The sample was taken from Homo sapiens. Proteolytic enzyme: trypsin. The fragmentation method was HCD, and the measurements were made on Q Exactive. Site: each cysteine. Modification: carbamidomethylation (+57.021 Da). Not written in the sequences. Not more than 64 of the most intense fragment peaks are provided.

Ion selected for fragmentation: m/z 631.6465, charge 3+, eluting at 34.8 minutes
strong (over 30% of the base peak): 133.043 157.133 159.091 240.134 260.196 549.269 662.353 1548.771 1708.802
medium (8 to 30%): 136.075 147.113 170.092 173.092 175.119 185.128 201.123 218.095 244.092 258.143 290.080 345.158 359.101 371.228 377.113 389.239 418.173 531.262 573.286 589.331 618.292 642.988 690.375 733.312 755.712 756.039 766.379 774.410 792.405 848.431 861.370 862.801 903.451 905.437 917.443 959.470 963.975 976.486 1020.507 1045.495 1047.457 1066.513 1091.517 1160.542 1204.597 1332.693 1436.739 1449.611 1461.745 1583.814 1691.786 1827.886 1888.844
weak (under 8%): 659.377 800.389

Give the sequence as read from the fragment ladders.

Given a precursor m/z of 631.6465 and a charge of 3+, the neutral mass equals 1891.918 Da.

With water plus a proton (19.018) as the starting point, the y ladder from the C-terminus reads:
y2 260.196: +241.178 = tentatively K + L/I, order unknown
y3 389.239: +129.043 = E
y4 549.269: +160.030 = C(+57.02)
y5 662.353: +113.084 = L/I
y6 848.431: +186.078 = W
y7 976.486: +128.055 = Q
y8 1091.517: +115.031 = D
y9 1204.597: +113.080 = L/I
y10 1332.693: +128.096 = K
y11 1461.745: +129.052 = E
y12 1548.771: +87.026 = S
y13 1708.802: +160.031 = C(+57.02)
Going from the last y ion to the whole peptide (MH+): 184.12 = tentatively A + L/I, order unknown

Start at 1.007 (a proton) and follow the b series from the N-terminus:
b2 185.128: +184.121 = tentatively A + L/I, order unknown
b3 345.158: +160.030 = C(+57.02)
b 917.443: +572.285 = a gap, not read here
b 1045.495: +128.052 = Q

From these steps alone: [gap 184.121]CSEKLDQWLCE[gap 241.178]. L = Leu or Ile.

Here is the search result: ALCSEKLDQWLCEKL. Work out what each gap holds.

- AL: calculated 184.121, observed 184.121
- KL: calculated 241.179, observed 241.178
Total: 1891.917 Da calculated, 1891.918 Da from the precursor.

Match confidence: confident
Peak identities:
a2	157.133
y13	1708.802
y4	549.269
y5	662.353
y12	1548.771
imm W	159.091
imm C(cam)	133.043
internal EK-H2O	240.134
y2	260.196
y6	848.431
b2	185.128
y8	1091.517
y13-NH3	1691.786
y9	1204.597
b9	1045.495
y10	1332.693
internal CE	290.080
internal CEK	418.173
y7	976.486
y7-NH3	959.470
b3	345.158
internal EK	258.143
y3	389.239
internal CSE-H2O	359.101
y11	1461.745
internal CSE	377.113
b8	917.443
y12-NH3++	766.379
y4-H2O	531.262
internal DQ	244.092
y3-H2O	371.228